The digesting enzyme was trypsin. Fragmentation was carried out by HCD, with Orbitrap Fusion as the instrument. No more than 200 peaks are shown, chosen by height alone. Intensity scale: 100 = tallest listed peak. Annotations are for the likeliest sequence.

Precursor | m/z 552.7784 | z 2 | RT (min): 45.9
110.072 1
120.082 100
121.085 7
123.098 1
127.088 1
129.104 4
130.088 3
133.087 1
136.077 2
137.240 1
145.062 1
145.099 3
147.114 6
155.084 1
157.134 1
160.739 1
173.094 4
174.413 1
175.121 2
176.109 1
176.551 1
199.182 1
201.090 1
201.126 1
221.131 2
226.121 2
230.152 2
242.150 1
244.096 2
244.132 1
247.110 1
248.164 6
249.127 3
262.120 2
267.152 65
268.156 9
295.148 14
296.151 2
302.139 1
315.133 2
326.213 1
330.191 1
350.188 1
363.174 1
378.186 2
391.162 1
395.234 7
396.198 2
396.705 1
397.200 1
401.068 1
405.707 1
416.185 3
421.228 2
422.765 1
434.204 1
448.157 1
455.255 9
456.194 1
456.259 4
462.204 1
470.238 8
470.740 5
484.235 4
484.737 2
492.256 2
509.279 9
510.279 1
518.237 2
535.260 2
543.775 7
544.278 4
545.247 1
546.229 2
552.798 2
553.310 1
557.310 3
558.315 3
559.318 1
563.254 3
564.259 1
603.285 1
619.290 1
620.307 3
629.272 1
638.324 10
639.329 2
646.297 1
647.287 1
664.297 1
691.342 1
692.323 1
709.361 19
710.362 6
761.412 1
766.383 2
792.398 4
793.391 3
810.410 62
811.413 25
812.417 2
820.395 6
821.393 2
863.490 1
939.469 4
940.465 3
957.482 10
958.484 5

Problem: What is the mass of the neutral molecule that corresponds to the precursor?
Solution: First m/z − 1.00728, then × 2: 1103.542 Da.

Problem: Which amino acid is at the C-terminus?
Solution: Lysine, i.e. K.

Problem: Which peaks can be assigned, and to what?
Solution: 147.11 [y1+]; 248.16 [y2+]; 395.23 [y3+]; 509.28 [y4+]; 638.32 [y5+]; 709.36 [y6+]; 810.41 [y7+]; 405.71 [y7++]; 957.48 [y8+]; 295.15 [b2+]; 396.20 [b3+]; 129.10 [y1-H2O+]; 130.09 [y1-NH3+]; 230.15 [y2-H2O+]; 492.26 [y4-NH3+]; 620.31 [y5-H2O+]; 792.40 [y7-H2O+]; 793.39 [y7-NH3+]; 396.71 [y7-H2O++]; 939.47 [y8-H2O+]; 470.24 [y8-H2O++]; 378.19 [b3-H2O+]; 267.15 [a2+]; 543.78 [precursor-H2O++]; 145.10 [internal TA-CO]; 155.08 [internal TA-H2O]; 173.09 [internal TA]; 201.09 [internal AE]; 221.13 [internal FT-CO]; 244.10 [internal EN]; 249.13 [internal FT]; 262.12 [internal NF]; 302.14 [internal TAE]; 315.13 [internal AEN]; 363.17 [internal NFT]; 416.19 [internal TAEN]; 462.20 [internal AENF]; 120.08 [imm(F)]; 121.09 [imm(F) 13C]; 268.16 [a2+ 13C]; 296.15 [b2+ 13C]; 397.20 [b3+ 13C]; 470.74 [y8-H2O++ 13C]; 510.28 [y4+ 13C]; 544.28 [precursor-H2O++ 13C]; 639.33 [y5+ 13C]; 710.36 [y6+ 13C]; 811.41 [y7+ 13C]; 812.42 [y7+ 13C2]; 940.47 [y8-H2O+ 13C]; 958.48 [y8+ 13C]

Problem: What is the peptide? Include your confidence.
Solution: FFTAENFTK (prob. 0.99)

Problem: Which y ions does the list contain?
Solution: y1, y2, y3, y4, y5, y6, y7 and y8.